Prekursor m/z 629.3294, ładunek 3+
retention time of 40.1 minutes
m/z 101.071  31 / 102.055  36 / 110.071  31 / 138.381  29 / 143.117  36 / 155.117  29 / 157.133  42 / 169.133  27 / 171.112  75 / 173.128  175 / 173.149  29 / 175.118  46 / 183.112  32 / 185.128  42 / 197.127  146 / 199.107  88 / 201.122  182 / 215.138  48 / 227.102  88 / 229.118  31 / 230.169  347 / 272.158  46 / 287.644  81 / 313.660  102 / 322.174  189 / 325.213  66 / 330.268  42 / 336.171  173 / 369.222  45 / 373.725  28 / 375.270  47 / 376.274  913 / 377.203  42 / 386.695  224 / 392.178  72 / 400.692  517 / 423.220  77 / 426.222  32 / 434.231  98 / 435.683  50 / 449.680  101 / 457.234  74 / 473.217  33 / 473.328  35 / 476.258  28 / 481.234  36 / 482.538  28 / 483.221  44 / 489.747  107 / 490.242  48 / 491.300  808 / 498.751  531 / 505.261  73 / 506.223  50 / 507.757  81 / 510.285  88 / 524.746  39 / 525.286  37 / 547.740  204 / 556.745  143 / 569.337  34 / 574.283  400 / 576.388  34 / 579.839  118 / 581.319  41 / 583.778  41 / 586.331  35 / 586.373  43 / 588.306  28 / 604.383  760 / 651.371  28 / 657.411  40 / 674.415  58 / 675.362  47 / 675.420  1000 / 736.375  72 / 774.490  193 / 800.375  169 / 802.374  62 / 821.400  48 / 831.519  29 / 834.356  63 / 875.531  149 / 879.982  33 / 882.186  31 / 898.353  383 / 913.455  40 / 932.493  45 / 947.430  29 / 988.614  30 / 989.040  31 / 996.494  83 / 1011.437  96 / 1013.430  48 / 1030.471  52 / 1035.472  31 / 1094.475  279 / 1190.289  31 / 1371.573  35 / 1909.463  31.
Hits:
1. [TMT6plex]-M[Oxidation]QS[Phospho]PELTVALDK[TMT6plex] [near certain]
Bonds covered: 9 of 11
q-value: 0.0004
Protein's organism: Danio rerio
Order not shown by the fragments: S3-E5
Fragment ions:
  376.274 y1
  491.300 y2
  604.383 y3
  675.420 y4
  774.490 y5
  875.531 y6
  988.614 y7
  377.203 b1
  505.261 b2
  898.353 b5
  1011.437 b6
  586.373 y3-H2O
  657.411 y4-H2O
  574.283 b3-H3PO4
  800.375 b5-H3PO4
  834.356 b5-CH4SO
  913.455 b6-H3PO4
  1094.475 b7-H2O
  143.117 int VA-CO
  157.133 int AL-CO
  171.112 int VA
  173.128 int TV-CO
  183.112 int TV-H2O
  185.128 int AL
  197.127 int LT-H2O
  199.107 int PE-CO
  201.122 int TV
  215.138 int LT
  227.102 int PE
  229.118 int LD
  272.158 int TVA
  101.071 immonium Q
  102.055 immonium E
  230.169 intact tag

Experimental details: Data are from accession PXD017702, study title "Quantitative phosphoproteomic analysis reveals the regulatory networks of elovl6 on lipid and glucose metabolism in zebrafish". Sample organism: Danio rerio. Liver lysis in 8 M urea, trypsin digestion, TMT labelling and pooling, high-pH reverse-phase fractionation into 6 fractions, IMAC phosphopeptide enrichment; nanoLC (EASY-nLC 1000) Q Exactive Plus DDA, HCD. Recorded for this sample: material: liver; extract: IMAC phosphopeptide enrichment; tmt mix: wild type and elovl6 knockout livers. Digestion: trypsin. Setup: Q Exactive Plus, HCD.